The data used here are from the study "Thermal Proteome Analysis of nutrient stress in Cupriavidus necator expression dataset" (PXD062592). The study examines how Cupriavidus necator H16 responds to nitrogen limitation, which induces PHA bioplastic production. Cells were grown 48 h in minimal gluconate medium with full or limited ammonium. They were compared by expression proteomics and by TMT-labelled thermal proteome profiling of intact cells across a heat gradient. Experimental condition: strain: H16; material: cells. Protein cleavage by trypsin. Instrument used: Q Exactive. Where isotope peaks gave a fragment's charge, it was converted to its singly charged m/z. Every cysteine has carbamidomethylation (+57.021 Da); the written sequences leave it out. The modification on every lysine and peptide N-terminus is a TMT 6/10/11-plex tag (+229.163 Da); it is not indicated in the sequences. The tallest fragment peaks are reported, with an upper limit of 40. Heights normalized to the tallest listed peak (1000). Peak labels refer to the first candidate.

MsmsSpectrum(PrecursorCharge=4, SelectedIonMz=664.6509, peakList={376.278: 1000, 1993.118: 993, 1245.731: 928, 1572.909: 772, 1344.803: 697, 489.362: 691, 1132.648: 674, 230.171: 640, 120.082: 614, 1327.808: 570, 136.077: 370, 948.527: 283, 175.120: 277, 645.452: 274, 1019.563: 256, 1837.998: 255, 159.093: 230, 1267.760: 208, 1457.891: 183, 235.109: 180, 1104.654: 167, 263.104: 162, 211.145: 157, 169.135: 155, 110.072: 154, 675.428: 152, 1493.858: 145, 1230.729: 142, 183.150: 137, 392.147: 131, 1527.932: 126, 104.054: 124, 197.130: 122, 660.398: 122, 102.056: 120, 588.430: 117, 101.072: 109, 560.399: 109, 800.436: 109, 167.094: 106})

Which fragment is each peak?
101.072 is Q immonium | 104.054 is M immonium | 169.135 is internal-PV-CO | 197.130 is internal-PV | 230.171 is cleaved tag | 376.278 is y1+ | 489.362 is y2+ | 588.430 is y3+ | 645.452 is y4+ | 660.398 is parent-NH3++++ | 948.527 is b4+ | 1019.563 is b5+ | 1104.654 is a6+ | 1132.648 is b6+ | 1245.731 is b7+ | 1344.803 is b8+ | 1457.891 is b9+ | 1572.909 is b10+ | 1993.118 is b14-H2O+

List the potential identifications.
  MKDDAIIVLDPVNQGVIK: 99%